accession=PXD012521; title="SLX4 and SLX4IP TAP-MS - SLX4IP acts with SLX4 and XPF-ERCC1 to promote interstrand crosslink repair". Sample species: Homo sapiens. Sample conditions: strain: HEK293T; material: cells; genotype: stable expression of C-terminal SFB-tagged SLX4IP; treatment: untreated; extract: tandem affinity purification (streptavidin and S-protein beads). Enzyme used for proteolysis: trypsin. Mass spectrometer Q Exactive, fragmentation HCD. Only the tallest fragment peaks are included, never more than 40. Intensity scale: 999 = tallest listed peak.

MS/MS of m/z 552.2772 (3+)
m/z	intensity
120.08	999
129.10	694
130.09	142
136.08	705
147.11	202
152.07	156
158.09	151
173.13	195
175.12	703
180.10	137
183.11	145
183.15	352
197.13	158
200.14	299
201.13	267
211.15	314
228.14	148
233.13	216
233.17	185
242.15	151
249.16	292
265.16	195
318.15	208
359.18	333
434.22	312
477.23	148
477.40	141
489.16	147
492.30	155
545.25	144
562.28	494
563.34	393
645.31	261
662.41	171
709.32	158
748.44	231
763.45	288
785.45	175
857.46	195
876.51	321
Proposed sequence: LPLPYGFSAM[+15.9949]QGW[+15.9949]R
ID confidence: 40%
Lower-ranked matches: none
Neutral mass: 1653.810 Da
Assigned peaks:
120.08	999	immonium F
129.10	694	?
130.09	142	?
136.08	705	immonium Y
147.11	202	?
152.07	156	?
158.09	151	y1-17
173.13	195	?
175.12	703	y1
180.10	137	?
183.11	145	?
183.15	352	a2
197.13	158	?
200.14	299	?
201.13	267	?
211.15	314	b2
228.14	148	?
233.13	216	?
233.17	185	?
242.15	151	?
249.16	292	?
265.16	195	?
318.15	208	int(PYG)
359.18	333	y2-18
434.22	312	y3
477.23	148	?
477.40	141	?
489.16	147	?
492.30	155	?
545.25	144	y4-17
562.28	494	y4
563.34	393	?
645.31	261	y5-64
662.41	171	?
709.32	158	y5
748.44	231	?
763.45	288	?
785.45	175	?
857.46	195	b8-18
876.51	321	?